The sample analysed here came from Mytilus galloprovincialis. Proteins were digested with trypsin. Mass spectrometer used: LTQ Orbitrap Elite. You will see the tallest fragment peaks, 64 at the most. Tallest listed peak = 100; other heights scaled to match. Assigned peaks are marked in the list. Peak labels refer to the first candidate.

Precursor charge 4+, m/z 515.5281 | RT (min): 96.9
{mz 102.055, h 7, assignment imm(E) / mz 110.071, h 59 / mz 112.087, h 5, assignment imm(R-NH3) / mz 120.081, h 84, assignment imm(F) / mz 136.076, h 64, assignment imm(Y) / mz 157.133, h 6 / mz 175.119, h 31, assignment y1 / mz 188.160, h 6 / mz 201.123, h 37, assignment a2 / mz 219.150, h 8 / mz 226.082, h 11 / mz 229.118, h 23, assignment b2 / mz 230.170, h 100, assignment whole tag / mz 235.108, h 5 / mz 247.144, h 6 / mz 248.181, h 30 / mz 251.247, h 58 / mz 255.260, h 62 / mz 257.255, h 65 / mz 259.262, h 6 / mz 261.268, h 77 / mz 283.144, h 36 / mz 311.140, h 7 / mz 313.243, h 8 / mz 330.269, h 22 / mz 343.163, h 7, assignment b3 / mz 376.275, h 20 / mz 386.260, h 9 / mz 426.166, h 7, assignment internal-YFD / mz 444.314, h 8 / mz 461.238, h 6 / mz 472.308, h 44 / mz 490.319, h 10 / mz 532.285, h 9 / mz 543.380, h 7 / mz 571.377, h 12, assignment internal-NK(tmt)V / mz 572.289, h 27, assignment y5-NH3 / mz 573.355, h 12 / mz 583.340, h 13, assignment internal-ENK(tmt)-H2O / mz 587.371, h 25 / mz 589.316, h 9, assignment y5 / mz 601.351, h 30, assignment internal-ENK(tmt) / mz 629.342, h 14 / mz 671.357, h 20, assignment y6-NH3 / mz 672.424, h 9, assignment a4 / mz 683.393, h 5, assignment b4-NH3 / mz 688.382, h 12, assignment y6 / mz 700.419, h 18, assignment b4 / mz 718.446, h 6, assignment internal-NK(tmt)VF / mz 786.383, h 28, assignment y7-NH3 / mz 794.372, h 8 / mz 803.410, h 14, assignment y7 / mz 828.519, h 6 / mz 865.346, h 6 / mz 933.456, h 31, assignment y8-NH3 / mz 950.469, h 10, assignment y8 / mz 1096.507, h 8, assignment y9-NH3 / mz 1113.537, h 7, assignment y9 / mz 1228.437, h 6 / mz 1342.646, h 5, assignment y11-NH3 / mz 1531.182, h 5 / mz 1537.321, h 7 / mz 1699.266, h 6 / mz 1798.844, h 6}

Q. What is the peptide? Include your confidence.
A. VENK(tmt)VFYFDVGSNRR 0.99

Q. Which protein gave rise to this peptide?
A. Uncharacterized protein (MGAL_10B058180, A0A8B6GBU1), residues 282 to 296.

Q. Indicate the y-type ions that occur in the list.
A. y1, y5, y6, y7, y8 and y9.